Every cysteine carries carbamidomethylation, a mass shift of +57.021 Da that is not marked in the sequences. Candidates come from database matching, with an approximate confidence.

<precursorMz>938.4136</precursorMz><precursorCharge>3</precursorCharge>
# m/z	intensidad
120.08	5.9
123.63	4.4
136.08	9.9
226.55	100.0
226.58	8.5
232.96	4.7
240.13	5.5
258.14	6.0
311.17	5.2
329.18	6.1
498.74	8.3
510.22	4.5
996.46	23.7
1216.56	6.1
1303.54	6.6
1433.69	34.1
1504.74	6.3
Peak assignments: y(8) (996.46) | y(8)^2+ (498.74) | y(10) (1216.56) | internal-ISG-18 (240.13) | internal-ISG (258.14) | F immonium (120.08) | Y immonium (136.08)
Match: GAGLGGWM(ox)NM(ox)ENFISGYPGCEHQIR, possible, 60%; or something else, possible, 40%

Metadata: This sample is of Fomitopsis pinicola origin. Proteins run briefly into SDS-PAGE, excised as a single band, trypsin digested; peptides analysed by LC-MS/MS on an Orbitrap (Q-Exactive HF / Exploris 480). The protease here was trypsin. Mass spectrometer: Orbitrap Exploris 480.